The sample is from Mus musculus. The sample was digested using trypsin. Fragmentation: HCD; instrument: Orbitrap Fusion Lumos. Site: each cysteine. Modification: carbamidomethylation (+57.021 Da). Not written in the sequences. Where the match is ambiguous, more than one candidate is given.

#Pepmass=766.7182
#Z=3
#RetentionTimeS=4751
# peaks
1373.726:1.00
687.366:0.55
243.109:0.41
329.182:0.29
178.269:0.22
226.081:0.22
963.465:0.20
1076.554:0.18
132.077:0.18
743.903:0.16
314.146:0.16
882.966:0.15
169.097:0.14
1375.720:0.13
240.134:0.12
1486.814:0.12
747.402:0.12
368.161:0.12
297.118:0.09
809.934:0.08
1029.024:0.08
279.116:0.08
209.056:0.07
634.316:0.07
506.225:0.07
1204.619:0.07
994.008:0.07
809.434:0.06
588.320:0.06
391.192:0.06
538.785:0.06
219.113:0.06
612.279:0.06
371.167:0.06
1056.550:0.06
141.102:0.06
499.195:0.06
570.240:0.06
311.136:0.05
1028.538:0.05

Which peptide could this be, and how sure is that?
NQAGYFMLPTVITDIKDESR [very high]

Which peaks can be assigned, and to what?
226.081  b2-NH3
243.109  b2
279.116  FM internal
297.118  b3-NH3
314.146  b3
368.161  GYF internal
371.167  b4
391.192  y3
506.225  y4
538.785  y9++
588.320  y10++
634.316  y5
687.366  y12++
743.903  y13++
747.402  y6
809.434  y14++
809.934  y14++ isotope
882.966  y15++
963.465  y8
1028.538  y18++
1076.554  y9
1373.726  y12
1486.814  y13

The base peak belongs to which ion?
For m/z 1373.726, the assignment is y12: the last 12 residues (PTVITDIKDESR), charge 1+.

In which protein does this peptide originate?
2-aminomuconic semialdehyde dehydrogenase (Aldh8a1, Q8BH00), residues 367 to 386.

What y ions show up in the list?
y3, y4, y5, y6, y8, y9, y10, y12, y13, y14, y15 and y18.

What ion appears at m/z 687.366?
The ion at m/z 687.366 is y12++, corresponding to the last 12 residues (PTVITDIKDESR), charge 2+.